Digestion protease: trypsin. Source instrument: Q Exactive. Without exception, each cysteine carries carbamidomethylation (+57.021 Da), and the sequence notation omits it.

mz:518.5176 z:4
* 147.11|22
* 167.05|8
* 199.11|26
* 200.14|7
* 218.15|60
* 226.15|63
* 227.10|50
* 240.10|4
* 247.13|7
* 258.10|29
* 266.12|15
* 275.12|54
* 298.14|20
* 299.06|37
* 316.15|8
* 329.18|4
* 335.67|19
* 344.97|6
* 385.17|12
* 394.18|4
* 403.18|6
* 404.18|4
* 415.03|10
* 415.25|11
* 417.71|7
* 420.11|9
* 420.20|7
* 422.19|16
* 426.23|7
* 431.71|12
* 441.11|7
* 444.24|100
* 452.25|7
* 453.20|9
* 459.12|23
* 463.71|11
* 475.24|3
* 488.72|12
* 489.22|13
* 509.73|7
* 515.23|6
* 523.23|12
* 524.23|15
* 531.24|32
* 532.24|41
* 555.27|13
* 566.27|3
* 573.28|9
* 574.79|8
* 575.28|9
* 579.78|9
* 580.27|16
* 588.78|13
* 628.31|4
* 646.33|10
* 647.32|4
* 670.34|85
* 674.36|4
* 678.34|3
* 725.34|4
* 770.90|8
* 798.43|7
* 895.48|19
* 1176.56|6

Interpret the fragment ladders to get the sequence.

A precursor at m/z 518.5176 with charge 4+ means a neutral mass of 2070.041 Da.

y ladder (C-terminus first), start = water + proton (19.018):
y1 147.11: +128.09 = K
y2 218.15: +71.04 = A
y4 444.24: +226.09 = a gap that could be E + P
y5 573.28: +129.04 = E
y6 670.34: +97.06 = P
y7 798.43: +128.09 = K
y8 895.48: +97.05 = P
What remains between the final y ion and the whole peptide (MH+)? 1175.57 = a gap, left open

b series, read from the N-terminus, starting from a proton (1.007):
b2 275.12: +274.11 = a gap consistent with H + H
b3 403.18: +128.06 = Q
b4 531.24: +128.06 = Q
b6 725.34: +194.10 = a gap that could be G + H, or P + P
b(n) 1176.56: +451.22 = a gap, left open

So far the sequence reads [274.11]QQ[194.10][451.22]PKPE[226.09]AK, with masses in place of the unread parts.

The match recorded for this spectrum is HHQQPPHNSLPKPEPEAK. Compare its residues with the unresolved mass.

HH accounts for the 274.11 gap (calc. 274.118).
PP accounts for the 194.10 gap (calc. 194.106).
HNSL accounts for the 451.22 gap (calc. 451.218).
PE accounts for the 226.09 gap (calc. 226.095).
Peptide mass: 2070.040 Da (calculated).

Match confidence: 99%
Ion assignments: {"y4": 444.24, "y6": 670.34, "int(PK)": 226.15, "y2": 218.15, "b2": 275.12, "int(PE)": 227.10, "b9^2": 532.24, "b4": 531.24, "int(PE-CO)": 199.11, "y1": 147.11, "int(PEA)": 298.14, "y6^2": 335.67, "y8": 895.48, "b10-NH3^2": 580.27, "int(PEPEA)": 524.23, "b4^2": 266.12, "b10^2": 588.78, "b8^2 isotope": 489.22, "y5-H2O": 555.27, "b9-H2O^2": 523.23, "b3-H2O": 385.17, "b8^2": 488.72, "b7^2": 431.71, "int(PPHNSL)": 646.33, "b10-H2O^2": 579.78, "y5": 573.28, "int(PEPE)": 453.20, "y14^2": 770.90, "y2-H2O": 200.14, "y7": 798.43, "int(PKPE)": 452.25, "a2": 247.13, "y4-H2O": 426.23, "b10": 1176.56, "b3": 403.18, "y3-H2O": 329.18, "int(HQQ)": 394.18, "b11-H2O^2": 628.31, "b6": 725.34, "int(PKPEPE)": 678.34}